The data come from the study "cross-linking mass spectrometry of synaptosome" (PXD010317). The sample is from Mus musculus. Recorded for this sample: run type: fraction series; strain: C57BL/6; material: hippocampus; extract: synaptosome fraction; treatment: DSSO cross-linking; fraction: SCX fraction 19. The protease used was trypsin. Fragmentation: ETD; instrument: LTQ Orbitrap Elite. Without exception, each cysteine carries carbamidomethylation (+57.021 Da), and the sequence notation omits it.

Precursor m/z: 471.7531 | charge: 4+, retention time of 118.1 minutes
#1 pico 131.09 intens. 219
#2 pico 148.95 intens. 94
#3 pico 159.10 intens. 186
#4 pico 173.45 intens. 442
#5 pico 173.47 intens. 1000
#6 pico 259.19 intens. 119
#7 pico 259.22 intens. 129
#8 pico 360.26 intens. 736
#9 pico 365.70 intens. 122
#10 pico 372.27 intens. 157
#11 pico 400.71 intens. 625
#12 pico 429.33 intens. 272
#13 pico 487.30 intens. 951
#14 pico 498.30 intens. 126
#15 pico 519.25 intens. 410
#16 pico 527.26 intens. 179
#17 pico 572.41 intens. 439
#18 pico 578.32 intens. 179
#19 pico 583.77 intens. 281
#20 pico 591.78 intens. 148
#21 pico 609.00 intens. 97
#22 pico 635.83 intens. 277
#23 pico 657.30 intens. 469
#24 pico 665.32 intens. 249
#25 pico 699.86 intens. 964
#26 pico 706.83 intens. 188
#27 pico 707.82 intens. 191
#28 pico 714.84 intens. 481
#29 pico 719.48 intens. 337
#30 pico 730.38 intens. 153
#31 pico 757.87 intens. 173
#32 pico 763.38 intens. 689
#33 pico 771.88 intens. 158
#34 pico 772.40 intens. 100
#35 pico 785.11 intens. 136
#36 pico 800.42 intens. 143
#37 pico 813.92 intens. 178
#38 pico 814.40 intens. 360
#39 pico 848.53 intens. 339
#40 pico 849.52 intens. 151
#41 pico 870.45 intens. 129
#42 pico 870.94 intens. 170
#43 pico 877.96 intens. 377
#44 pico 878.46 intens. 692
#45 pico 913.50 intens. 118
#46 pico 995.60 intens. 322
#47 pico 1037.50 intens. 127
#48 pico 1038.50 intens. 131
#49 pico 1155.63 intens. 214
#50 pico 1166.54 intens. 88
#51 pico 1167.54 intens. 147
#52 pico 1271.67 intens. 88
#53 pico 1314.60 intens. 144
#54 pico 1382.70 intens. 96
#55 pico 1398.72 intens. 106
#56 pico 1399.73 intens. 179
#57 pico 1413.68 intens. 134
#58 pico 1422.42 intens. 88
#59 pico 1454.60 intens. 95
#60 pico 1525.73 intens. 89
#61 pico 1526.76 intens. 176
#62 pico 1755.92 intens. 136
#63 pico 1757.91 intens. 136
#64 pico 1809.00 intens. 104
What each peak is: 131.09: z1, 259.19: z2, 372.27: z3, 487.30: z4, 730.38: z6, 365.70: z6(2+), 1037.50: z8, 519.25: z8(2+), 1166.54: z9, 583.77: z9(2+), 657.30: z10(2+), 706.83: z11(2+), 1525.73: z12, 763.38: z12(2+), 870.45: z14(2+), 259.22: c2, 360.26: c3, 572.41: c5, 719.48: c6, 848.53: c7, 995.60: c8, 498.30: c8(2+), 1155.63: c9, 578.32: c9(2+), 635.83: c10(2+), 1398.72: c11, 699.86: c11(2+), 813.92: c13(2+), 877.96: c14(2+), 1038.50: z8+H, 1167.54: z9+H, 1314.60: z10+H, 1413.68: z11+H, 1526.76: z12+H, 878.46: c14(2+) 13C, 1399.73: c11 13C
Best candidate: KLTLVFEFCDQDLKK [confident]
Monoisotopic mass: 1882.9863 Da
Error: -1.6 ppm
Intensity explained: 63%
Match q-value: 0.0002
Source protein: Cyclin-dependent kinase 5 (Cdk5, P49615)
Position in protein: 75-89
Organism: Mus musculus
Order taken from the database: none